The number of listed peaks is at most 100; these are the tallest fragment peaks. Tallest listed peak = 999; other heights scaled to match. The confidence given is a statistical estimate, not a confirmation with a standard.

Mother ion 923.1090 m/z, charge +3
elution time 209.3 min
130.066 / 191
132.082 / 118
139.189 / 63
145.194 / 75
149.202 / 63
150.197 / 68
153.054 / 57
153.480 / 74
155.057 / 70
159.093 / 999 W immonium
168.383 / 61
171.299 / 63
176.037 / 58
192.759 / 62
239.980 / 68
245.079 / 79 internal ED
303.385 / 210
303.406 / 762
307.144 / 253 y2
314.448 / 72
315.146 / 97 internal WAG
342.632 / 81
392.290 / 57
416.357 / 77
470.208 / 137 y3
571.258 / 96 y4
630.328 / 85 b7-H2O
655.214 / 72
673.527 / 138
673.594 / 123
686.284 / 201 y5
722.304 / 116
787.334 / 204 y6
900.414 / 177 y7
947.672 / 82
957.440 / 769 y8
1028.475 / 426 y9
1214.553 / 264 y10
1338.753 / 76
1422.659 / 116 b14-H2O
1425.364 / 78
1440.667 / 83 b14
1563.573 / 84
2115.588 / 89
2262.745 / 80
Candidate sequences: {"FGTTLGASYNLEDALWAGLTDTYC(cam)K": 0.90}
Mods: carbamidomethylation on C24
Formula: C124H183N29O41S
Mass error: +7.4 ppm
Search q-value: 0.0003
Protein's organism: Drosophila melanogaster

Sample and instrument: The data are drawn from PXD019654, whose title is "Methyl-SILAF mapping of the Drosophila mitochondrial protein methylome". The sample was prepared from Drosophila melanogaster. The study maps mitochondrial protein methylation in Drosophila larvae using stable isotope labelling of amino acids in flies (methyl-SILAF) on holidic food. These runs appear to test whether folate species contribute methyl groups to proteins: larvae were fed heavy-labelled serine and total lysates were compared with a background run. Enzyme used for proteolysis: trypsin. Fragmentation = HCD.